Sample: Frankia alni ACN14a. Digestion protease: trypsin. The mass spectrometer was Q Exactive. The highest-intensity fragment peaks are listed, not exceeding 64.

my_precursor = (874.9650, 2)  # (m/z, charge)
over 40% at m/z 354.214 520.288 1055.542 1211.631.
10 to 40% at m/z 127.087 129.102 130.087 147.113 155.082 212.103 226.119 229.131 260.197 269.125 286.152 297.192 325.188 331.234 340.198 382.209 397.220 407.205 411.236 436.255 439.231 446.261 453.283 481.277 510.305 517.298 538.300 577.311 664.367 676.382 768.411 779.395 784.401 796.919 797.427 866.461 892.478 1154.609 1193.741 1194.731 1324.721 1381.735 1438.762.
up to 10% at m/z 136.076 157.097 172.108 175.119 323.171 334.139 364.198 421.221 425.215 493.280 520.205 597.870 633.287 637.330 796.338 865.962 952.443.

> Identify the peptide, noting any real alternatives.
GVGPGGLGVYLDFADAIK - very strong

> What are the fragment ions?
127.087 -> int GP-CO; 129.102 -> a2; 130.087 -> y1-NH3; 136.076 -> immonium Y; 147.113 -> y1; 155.082 -> int GP; 157.097 -> b2; 212.103 -> int GPG; 260.197 -> y2; 269.125 -> int GPGG; 325.188 -> int PGGL; 331.234 -> y3; 334.139 -> int DFA; 382.209 -> int PGGLG; 397.220 -> a6; 407.205 -> b6-H2O; 425.215 -> b6; 446.261 -> y4; 481.277 -> int PGGLGV; 510.305 -> a7; 517.298 -> y5; 520.288 -> b7-H2O; 538.300 -> b7; 577.311 -> b8-H2O; 664.367 -> y6; 676.382 -> b9-H2O; 768.411 -> y15++; 779.395 -> y7; 796.919 -> y16++; 797.427 -> y16++ 13C; 865.962 -> parent-H2O++; 866.461 -> parent-H2O++ 13C; 892.478 -> y8; 1055.542 -> y9; 1154.609 -> y10; 1211.631 -> y11; 1324.721 -> y12; 1381.735 -> y13; 1438.762 -> y14

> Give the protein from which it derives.
succinate dehydrogenase (sdhA, Q0RE27), residues 354 to 371.

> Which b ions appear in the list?
b2, b6 and b7.